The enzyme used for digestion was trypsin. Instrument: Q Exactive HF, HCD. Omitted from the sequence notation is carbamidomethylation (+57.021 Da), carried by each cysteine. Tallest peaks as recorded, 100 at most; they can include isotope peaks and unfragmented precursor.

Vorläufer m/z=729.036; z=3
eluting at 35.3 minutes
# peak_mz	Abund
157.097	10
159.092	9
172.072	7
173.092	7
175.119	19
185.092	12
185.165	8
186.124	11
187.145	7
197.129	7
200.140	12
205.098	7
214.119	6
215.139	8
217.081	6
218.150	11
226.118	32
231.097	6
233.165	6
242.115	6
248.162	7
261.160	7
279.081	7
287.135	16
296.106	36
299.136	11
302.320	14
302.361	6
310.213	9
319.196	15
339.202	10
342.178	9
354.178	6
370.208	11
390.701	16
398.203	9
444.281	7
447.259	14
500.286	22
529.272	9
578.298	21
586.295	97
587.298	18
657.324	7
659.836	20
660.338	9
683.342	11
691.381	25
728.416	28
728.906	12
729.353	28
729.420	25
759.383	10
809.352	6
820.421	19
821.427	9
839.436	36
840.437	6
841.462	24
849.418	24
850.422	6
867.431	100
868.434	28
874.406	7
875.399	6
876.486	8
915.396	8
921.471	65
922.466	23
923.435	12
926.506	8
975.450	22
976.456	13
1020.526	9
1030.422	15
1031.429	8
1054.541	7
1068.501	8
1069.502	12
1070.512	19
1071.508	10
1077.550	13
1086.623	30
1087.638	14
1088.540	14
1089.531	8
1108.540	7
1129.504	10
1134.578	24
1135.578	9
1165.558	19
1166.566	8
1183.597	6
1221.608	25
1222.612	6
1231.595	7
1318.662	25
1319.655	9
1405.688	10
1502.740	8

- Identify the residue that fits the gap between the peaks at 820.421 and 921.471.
  Measured gap 101.050 versus residue mass 101.048: a match to threonine (T).

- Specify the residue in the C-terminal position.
  Lysine (K)

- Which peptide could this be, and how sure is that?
  RVESGGPPSPSGGVTELMQTAK
Estimated probability: 99%

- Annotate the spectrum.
  867.431	b9
586.295	b6
921.471	y8
839.436	a9
868.434	b9 iso1
1318.662	y13
1221.608	y12
691.381	y6
849.418	b9-H2O
1134.578	y11
922.466	y8 iso1
578.298	y5
659.836	y13++
820.421	y7
1165.558	b13
587.298	b6 iso1
390.701	b8++
319.196	y3
447.259	y4
1077.550	y10
200.140	y2-H2O
185.092	internal-PS
218.150	y2
299.136	internal-SGGP
683.342	b7
157.097	internal-GV
1405.688	y14
1020.526	y9
342.178	b7++
398.203	internal-PSGGV
1135.578	y11 iso1
529.272	b5
821.427	y7 iso1
1319.655	y13 iso1
660.338	y13++ iso1
1166.566	b13 iso1
1502.740	y15
173.092	internal-TA
1108.540	b12
217.081	internal-ES
214.119	internal-GGV
1222.612	y12 iso1
850.422	b9-H2O iso1
242.115	internal-PSG
231.097	internal-TE
840.437	a9 iso1
Looks chimeric with: AAPQITDGMPDAIR (2+), giving y1 175.119, y7 759.383, y8 874.406, y9 975.450, y10 1088.540